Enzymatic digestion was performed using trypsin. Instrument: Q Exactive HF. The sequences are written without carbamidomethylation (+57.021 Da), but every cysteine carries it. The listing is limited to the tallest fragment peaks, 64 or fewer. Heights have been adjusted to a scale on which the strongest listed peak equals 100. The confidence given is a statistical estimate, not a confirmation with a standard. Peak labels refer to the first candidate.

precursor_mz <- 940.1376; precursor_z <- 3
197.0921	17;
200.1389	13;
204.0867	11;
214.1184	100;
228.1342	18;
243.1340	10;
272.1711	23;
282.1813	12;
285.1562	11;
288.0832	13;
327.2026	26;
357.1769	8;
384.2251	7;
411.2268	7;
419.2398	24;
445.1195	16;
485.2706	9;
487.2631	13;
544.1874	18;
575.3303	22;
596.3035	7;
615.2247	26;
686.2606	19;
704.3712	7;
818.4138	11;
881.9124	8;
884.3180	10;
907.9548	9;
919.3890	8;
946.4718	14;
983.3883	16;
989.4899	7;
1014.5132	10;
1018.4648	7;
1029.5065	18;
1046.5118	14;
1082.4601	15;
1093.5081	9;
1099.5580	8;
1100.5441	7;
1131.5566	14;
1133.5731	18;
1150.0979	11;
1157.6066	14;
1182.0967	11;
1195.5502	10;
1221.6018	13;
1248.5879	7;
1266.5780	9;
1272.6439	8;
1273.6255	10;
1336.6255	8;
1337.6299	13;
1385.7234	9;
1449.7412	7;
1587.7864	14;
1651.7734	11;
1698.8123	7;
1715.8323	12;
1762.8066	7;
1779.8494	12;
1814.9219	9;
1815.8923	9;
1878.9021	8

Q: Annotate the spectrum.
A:
272.1711,y2+ +PR
419.2398,y3+ +F
575.3303,y5+ +GV
704.3712,y6+ +E
818.4138,y7+ +N
946.4718,y8+ +Q
1093.5081,y9+ +M(ox)
1221.6018,y10+ +K
1336.6255,y11+ +D
1651.7734,y14+ +SDL
1878.9021,y16+ +VQ
989.4899,y17++ +V
1046.5118,y18++ +N
1131.5566,y20++ +GI
1182.0967,y21++ +T
214.1184,b2+ +VN
327.2026,b3+ +L
1029.5065,y9-CH4SO+
1157.6066,y10-CH4SO+
1385.7234,y12-CH4SO+
1715.8323,y15-CH4SO+
1762.8066,y15-NH3+
881.9124,y15-NH3++
1014.5132,y18-CH4SO++
1099.5580,y20-CH4SO++
197.0921,b2-NH3+
596.3035,b6-H2O+
200.1389,int NL-CO
228.1342,int NL
243.1340,int LE
285.1562,int GIN
357.1769,int NLE
384.2251,int GINV
1337.6299,y11+ iso1

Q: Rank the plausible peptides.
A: VNLETGINVVQSDLDKM(ox)QNEGVFPR, 99%

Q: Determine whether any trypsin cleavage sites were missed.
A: 1, after K16.